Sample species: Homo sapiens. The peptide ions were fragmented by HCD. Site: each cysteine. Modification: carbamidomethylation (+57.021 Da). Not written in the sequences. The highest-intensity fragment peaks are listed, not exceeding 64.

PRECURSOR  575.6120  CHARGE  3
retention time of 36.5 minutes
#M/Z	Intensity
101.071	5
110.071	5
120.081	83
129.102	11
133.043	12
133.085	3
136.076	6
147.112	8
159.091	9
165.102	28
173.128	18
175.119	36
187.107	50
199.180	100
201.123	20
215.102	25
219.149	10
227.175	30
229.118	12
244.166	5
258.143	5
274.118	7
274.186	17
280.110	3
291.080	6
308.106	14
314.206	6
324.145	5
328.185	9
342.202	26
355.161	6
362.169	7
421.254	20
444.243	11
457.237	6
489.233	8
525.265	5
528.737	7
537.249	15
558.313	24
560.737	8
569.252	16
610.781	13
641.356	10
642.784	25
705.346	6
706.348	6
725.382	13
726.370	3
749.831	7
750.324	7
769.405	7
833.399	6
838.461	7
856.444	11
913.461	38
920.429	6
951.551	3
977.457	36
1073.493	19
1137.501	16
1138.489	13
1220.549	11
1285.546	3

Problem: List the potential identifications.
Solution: ILDVFCGSQM[+15.9949]HFVR
Estimated probability: 99%

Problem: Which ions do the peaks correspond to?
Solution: 175.12 y1, 274.19 y2, 421.25 y3, 558.31 y4, 705.35 y5, 833.40 y6, 920.43 y7, 977.46 y8, 489.23 y8++, 1137.50 y9, 569.25 y9++, 642.78 y10++, 749.83 y12++, 227.18 b2, 342.20 b3, 769.41 y6-CH4SO, 856.44 y7-CH4SO, 913.46 y8-CH4SO, 457.24 y8-CH4SO++, 1073.49 y9-CH4SO, 537.25 y9-CH4SO++, 560.74 y9-NH3++, 610.78 y10-CH4SO++, 199.18 a2, 314.21 a3, 187.11 int DV-CO, 201.12 int LD-CO, 215.10 int DV, 229.12 int LD, 280.11 int FC-CO, 308.11 int FC, 328.19 int LDV, 362.17 int DVF, 101.07 imm. Q, 110.07 imm. H, 120.08 imm. F, 133.04 imm. C(cam)